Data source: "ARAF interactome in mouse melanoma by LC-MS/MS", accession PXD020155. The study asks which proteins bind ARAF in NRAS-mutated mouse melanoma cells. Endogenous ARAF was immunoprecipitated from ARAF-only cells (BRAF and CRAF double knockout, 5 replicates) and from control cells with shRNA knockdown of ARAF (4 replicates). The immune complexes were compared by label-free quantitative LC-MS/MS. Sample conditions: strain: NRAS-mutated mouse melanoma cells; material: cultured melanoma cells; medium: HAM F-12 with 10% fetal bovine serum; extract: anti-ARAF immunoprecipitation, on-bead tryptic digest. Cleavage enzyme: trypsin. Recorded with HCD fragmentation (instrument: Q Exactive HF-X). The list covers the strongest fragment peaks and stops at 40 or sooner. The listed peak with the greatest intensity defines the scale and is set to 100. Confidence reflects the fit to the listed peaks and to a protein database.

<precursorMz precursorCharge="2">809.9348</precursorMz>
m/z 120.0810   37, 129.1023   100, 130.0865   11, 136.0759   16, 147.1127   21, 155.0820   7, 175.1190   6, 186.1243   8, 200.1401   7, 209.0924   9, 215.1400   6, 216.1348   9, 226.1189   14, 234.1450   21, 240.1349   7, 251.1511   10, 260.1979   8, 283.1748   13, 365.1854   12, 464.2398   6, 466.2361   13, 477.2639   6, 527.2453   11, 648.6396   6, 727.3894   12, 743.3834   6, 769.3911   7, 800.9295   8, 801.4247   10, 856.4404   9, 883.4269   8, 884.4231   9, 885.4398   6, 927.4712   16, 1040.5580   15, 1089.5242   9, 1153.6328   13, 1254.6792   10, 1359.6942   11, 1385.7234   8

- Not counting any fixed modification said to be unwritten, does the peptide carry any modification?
  The answer is no.

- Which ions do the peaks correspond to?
    129.10 y1-H2O
  130.09 y1-NH3
  147.11 y1
  216.13 y2-H2O
  234.15 y2
  365.19 y3
  464.24 b8(2+)
  466.24 y4
  727.39 b6
  800.93 precursor-H2O(2+)
  801.42 precursor-NH3(2+)
  856.44 b7
  927.47 b8
  1040.56 b9
  1153.63 b10
  1254.68 b11
  1385.72 b12

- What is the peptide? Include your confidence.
  VIRGWDEALLTMSK (firm)

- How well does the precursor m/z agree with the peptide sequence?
  The theoretical m/z is 809.9347, which gives an error of +0.1 ppm.

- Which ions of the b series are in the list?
  b6, b7, b8, b9, b10, b11 and b12.